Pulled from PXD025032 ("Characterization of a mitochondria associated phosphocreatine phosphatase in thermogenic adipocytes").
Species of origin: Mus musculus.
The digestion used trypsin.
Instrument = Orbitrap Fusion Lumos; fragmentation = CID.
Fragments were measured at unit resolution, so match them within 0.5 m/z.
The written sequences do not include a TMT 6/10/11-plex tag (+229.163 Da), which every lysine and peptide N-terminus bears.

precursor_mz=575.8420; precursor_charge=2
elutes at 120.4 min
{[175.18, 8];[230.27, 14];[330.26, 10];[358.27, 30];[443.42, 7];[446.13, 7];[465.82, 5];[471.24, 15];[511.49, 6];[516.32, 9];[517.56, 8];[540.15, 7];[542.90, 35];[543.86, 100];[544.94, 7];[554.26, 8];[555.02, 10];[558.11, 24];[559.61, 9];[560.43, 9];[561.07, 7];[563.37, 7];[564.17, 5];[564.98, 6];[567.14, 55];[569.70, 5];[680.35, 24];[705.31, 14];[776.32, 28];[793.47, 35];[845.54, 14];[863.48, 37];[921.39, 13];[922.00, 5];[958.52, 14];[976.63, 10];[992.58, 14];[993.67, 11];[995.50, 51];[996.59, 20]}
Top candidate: QISFASLR (0.99)
Modifications: only the fixed ones
Theoretical neutral mass: 1149.6709 Da
Precursor error: -1.3 ppm
Explained intensity: 48%
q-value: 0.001
From protein: Mitochondrial brown fat uncoupling protein 1 (Ucp1, P12242)
Protein's organism: Mus musculus
Order taken from the database: A5-S6
Marked peaks: 175.18 is y_1; 330.26 is a_1; 358.27 is b_1; 443.42 is a_2; 446.13 is y_4; 471.24 is b_2; 540.15 is b_3-H2O; 558.11 is b_3; 567.14 is precursor-H2O^2; 680.35 is y_6; 705.31 is b_4; 776.32 is b_5 or y_7-NH3; 793.47 is y_7; 845.54 is b_6-H2O; 863.48 is b_6; 958.52 is b_7-H2O; 976.63 is b_7